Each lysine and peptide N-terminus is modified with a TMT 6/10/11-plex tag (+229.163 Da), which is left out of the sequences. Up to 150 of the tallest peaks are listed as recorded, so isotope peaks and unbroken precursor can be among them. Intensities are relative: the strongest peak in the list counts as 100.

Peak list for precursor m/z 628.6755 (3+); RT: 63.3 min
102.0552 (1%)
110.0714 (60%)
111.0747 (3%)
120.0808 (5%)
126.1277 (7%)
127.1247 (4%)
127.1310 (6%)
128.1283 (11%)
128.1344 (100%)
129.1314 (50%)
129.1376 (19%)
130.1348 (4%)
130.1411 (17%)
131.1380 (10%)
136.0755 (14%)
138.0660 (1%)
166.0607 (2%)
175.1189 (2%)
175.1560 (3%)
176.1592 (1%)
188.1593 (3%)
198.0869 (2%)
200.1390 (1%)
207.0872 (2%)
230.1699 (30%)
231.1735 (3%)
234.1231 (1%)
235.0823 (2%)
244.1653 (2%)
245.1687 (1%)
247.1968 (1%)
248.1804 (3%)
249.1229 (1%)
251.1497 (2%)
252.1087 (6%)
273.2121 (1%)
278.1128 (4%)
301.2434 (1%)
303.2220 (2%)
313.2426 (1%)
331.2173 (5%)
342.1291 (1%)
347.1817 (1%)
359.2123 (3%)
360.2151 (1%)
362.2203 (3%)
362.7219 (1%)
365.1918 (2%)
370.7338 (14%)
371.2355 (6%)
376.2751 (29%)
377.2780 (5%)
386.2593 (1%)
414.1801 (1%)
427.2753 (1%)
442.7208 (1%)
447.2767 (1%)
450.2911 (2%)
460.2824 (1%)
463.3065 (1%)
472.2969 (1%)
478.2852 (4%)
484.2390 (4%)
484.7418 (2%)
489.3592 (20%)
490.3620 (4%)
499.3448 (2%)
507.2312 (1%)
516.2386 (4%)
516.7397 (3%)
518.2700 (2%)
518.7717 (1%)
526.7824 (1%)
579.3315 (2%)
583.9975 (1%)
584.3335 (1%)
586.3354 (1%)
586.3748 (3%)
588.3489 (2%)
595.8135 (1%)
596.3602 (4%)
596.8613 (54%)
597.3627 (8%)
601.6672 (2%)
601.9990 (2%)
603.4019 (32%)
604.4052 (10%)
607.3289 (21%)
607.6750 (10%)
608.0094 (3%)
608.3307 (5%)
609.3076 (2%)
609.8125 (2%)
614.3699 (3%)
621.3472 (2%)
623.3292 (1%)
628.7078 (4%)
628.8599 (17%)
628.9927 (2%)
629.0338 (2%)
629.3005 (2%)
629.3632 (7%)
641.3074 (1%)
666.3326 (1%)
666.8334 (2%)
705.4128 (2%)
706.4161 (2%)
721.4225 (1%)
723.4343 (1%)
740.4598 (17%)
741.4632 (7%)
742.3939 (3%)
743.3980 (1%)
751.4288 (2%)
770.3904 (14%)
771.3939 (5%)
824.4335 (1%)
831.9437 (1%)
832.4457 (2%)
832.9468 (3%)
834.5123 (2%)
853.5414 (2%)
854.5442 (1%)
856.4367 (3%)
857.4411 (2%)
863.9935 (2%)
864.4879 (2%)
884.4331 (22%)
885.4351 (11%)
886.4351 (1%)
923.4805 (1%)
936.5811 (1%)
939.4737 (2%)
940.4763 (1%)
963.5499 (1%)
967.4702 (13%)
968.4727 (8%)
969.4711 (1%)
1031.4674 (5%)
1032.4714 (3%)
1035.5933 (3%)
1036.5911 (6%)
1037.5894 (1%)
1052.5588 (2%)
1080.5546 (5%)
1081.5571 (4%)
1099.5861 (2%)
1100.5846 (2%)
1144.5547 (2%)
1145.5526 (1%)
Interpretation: TFEYNM[Oxidation]IHNIK, probability 99%
Monoisotopic mass: 1883.0017 Da | Precursor mass error: +1.6 ppm | Explained intensity: 73% | Backbone bonds with an ion: 10 of 10 | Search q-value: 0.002 | Source protein: Uncharacterized protein (PF3D7_0922800, C0H552) | Residues: 4060-4070 | Species: Plasmodium falciparum | Precursor neutral mass: 1883.005 Da
Matched peaks: 376.2751: y1 | 489.3592: y2 | 603.4019: y3 | 740.4598: y4 | 370.7338: y4^2 | 853.5414: y5 | 427.2753: y5^2 | 331.2173: b1 | 478.2852: b2 | 607.3289: b3 | 770.3904: b4 | 884.4331: b5 | 1031.4674: b6 | 1144.5547: b7 | 641.3074: b8^2 | 586.3748: y3-NH3 | 723.4343: y4-NH3 | 362.2203: y4-NH3^2 | 936.5811: y6-CH4SO | 967.4702: b6-CH4SO | 1080.5546: b7-CH4SO | 303.2220: a1 | 450.2911: a2 | 579.3315: a3 | 742.3939: a4 | 856.4367: a5 | 251.1497: int IH | 252.1087: int HN | 278.1128: int YN | 365.1918: int IHN | 102.0552: E immonium | 110.0714: H immonium | 120.0808: F immonium | 136.0755: Y immonium | 230.1699: whole tag | 126.1277: tag reporter | 127.1247: tag reporter | 127.1310: tag reporter | 128.1283: tag reporter | 128.1344: tag reporter | 129.1314: tag reporter | 129.1376: tag reporter | 130.1348: tag reporter | 130.1411: tag reporter | 131.1380: tag reporter | 111.0747: H immonium iso1 | 231.1735: whole tag iso1 | 362.7219: y4-NH3^2 iso1 | 371.2355: y4^2 iso1 | 377.2780: y1 iso1 | 490.3620: y2 iso1 | 604.4052: y3 iso1 | 608.3307: b3 iso1 | 741.4632: y4 iso1 | 743.3980: a4 iso1 | 771.3939: b4 iso1 | 854.5442: y5 iso1 | 857.4411: a5 iso1 | 885.4351: b5 iso1 | 886.4351: b5 iso2 | 968.4727: b6-CH4SO iso1 | 969.4711: b6-CH4SO iso2 | 1032.4714: b6 iso1 | 1081.5571: b7-CH4SO iso1 | 1145.5526: b7 iso1

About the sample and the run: The material is from Plasmodium falciparum. The study characterises the rhoptry protein ARO and its interacting protein AIP in Plasmodium falciparum and their role in red blood cell invasion. Proximity biotinylation (DiQ-BioID) was used: parasites expressing PfAIP-2xFKBP-GFP and a mCherry-FRB-BirA* ligase were split into rapalog-treated and untreated cultures, biotinylated proteins were enriched and compared by TMT labelling. Sample details: material: schizont-infected erythrocytes; genotype: PfAIP-2xFKBP-GFP with mCherry-FRB-BirA* ligase; extract: streptavidin enrichment of biotinylated proteins; method: TMT labelling, nanoLC-MS/MS Q Exactive Plus, positive DDA; mixed samples: rapalog-treated and untreated. The protein sample was treated with trypsin for digestion.